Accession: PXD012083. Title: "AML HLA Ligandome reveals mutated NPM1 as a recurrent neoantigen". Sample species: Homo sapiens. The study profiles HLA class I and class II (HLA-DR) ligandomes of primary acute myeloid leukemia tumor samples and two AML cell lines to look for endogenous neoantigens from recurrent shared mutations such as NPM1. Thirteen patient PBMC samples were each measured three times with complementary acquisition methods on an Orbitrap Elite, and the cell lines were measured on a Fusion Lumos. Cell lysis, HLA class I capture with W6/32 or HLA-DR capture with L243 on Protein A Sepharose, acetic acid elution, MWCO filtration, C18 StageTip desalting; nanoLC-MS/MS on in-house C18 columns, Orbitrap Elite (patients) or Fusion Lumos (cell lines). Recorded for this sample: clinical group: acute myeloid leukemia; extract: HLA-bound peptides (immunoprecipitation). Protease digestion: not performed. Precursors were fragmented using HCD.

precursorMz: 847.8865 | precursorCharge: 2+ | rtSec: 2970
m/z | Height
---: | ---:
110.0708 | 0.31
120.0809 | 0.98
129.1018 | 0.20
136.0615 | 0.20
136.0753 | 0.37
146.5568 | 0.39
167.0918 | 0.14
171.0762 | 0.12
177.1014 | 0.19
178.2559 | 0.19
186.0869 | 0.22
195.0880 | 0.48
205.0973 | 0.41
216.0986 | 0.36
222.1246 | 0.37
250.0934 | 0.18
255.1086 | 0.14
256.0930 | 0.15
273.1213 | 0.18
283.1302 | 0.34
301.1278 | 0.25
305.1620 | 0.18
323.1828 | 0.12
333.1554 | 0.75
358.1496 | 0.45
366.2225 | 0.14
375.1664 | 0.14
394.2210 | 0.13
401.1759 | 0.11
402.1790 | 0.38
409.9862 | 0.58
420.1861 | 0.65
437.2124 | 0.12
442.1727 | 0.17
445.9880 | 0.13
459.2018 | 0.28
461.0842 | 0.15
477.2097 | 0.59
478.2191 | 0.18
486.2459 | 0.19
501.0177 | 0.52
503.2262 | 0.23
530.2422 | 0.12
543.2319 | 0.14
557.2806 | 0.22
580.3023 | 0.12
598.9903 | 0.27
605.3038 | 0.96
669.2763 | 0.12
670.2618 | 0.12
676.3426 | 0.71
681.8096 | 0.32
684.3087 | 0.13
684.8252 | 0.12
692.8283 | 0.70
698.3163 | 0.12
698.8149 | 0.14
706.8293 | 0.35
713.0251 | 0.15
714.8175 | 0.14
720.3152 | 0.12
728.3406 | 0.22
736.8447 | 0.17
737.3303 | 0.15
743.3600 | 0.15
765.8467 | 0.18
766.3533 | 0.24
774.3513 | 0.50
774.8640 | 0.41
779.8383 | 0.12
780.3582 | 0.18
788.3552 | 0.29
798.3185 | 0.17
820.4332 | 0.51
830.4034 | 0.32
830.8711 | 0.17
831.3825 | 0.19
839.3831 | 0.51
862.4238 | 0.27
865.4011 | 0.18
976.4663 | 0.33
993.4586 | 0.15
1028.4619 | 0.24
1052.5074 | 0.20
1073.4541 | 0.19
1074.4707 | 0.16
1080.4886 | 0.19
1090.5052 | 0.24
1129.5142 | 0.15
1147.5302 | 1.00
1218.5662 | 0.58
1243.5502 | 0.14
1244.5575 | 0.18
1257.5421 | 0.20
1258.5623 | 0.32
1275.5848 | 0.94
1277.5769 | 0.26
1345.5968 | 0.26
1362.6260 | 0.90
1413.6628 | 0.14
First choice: FGQSGAGNNWAKGHYT
Estimated confidence: 99%
Next best: nothing close
Modified residues: none | Molecular formula: C75H103N23O23 | Mass error: -0.7 ppm | Matched intensity: 62% | Neutral mass: 1693.758 Da
Ions assigned:
110.0708	H immonium
120.0809	F immonium
136.0753	Y immonium
167.0918	int GH-CO
177.1014	a2
186.0869	int GQ
195.0880	int GH
205.0973	b2
216.0986	int QS
255.1086	int GQS-H2O
273.1213	int GQS
283.1302	y2
301.1278	int NW
305.1620	a3
323.1828	int KGH
333.1554	b3
358.1496	int GHY
394.2210	int AKGH
402.1790	b4-H2O
420.1861	b4
459.2018	b5-H2O
477.2097	b5
486.2459	int KGHY
530.2422	b6-H2O
605.3038	y5
676.3426	y6
681.8096	y13^2
698.3163	b14-NH3^2
698.8149	b14-NH3^2 M+1
706.8293	b14^2
736.8447	y14-H2O^2
737.3303	y14-NH3^2
765.8467	y15-NH3^2
766.3533	y15-NH3^2 M+1
774.3513	y15^2
779.8383	b15-NH3^2
788.3552	b15^2
839.3831	p-NH3^2
862.4238	y7
976.4663	y8
1073.4541	b11-NH3
1090.5052	y9
1129.5142	y10-H2O
1147.5302	y10
1218.5662	b12
1258.5623	b13-NH3
1275.5848	b13
1345.5968	y13-NH3
1362.6260	y13